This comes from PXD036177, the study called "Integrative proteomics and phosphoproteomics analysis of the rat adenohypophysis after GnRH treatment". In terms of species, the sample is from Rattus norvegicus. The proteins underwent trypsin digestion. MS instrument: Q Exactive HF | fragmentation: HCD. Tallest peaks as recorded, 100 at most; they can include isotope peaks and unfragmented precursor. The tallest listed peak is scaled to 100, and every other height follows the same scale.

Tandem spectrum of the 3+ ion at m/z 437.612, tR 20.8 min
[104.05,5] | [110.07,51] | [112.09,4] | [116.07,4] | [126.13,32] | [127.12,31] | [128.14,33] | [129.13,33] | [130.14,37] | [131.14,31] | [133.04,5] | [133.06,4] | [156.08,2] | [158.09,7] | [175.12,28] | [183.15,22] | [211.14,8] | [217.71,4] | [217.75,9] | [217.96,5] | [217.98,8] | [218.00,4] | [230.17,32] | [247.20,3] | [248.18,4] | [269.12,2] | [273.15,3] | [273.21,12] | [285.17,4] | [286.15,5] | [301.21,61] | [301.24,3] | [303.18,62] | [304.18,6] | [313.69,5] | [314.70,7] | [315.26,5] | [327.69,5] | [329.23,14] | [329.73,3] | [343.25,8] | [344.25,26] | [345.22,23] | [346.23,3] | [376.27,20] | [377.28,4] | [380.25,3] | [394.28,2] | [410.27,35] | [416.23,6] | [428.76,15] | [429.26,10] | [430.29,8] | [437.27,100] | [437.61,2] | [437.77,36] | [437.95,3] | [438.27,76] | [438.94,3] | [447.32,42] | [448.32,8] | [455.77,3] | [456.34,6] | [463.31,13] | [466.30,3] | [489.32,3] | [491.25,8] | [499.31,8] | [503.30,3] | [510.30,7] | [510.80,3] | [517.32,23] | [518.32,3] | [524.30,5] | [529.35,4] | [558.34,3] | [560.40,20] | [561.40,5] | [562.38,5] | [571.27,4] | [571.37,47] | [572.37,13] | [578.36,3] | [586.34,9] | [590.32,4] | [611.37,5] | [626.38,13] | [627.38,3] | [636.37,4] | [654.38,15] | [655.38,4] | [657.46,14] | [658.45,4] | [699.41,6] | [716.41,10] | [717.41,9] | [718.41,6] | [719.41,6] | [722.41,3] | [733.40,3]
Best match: [TMT6plex]-VTSHPLAK[TMT6plex]
Match probability: 99%
Modified residues: a TMT 6/10/11-plex tag on the N-terminus and a TMT 6/10/11-plex tag on K8; Explained intensity: 38%; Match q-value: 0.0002; Source protein: Parkinson disease protein 7 homolog (Park7, O88767); Order taken from the database: none
Ions assigned:
376.27 y1+
447.32 y2+
560.40 y3+
657.46 y4+
329.23 b1+
430.29 b2+
517.32 b3+
654.38 b4+
327.69 b4++
499.31 b3-H2O+
636.37 b4-H2O+
301.24 a1+
489.32 a3+
626.38 a4+
437.61 parent+++
110.07 imm. H
230.17 tag ion
126.13 reporter ion
127.12 reporter ion
128.14 reporter ion
129.13 reporter ion
130.14 reporter ion
131.14 reporter ion
377.28 y1+ M+1
448.32 y2+ M+1
518.32 b3+ M+1
561.40 y3+ M+1
627.38 a4+ M+1
655.38 b4+ M+1
658.45 y4+ M+1